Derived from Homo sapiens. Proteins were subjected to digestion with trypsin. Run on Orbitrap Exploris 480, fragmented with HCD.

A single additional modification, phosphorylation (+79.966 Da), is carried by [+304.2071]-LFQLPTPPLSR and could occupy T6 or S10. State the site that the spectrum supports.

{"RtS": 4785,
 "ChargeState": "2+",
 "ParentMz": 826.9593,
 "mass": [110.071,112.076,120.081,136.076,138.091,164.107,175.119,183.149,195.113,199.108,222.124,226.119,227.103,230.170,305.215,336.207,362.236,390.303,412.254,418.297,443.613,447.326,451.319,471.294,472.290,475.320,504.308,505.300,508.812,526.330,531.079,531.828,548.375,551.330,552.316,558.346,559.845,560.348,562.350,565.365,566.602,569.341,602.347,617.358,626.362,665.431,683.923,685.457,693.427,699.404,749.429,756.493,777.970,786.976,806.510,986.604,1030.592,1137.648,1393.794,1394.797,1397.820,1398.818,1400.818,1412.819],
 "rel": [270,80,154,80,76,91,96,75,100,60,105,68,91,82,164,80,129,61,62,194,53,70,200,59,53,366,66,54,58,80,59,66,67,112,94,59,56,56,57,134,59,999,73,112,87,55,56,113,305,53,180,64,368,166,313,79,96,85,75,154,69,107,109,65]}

The assignment to T6 agrees with y4 at 472.290 and y5 at 569.341, while the assignment to S10 does not. The answer is T6, corresponding to [+304.2071]-LFQLPT[+79.9663]PPLSR.

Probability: 99%
Peaks accounted for: y5 (569.341); prec-H3PO4++ (777.970); b4 (806.510); b3 (693.427); b1 (418.297); y7-H3PO4 (749.429); cleaved tag (305.215); imm. F (120.081); b2 (565.365); y5-H2O (551.330); internal PP (195.113); y1 (175.119); y5-NH3 (552.316); y10-H3PO4 (1137.648); b6-H3PO4 (986.604); a1 (390.303); a3 (665.431); y4 (472.290)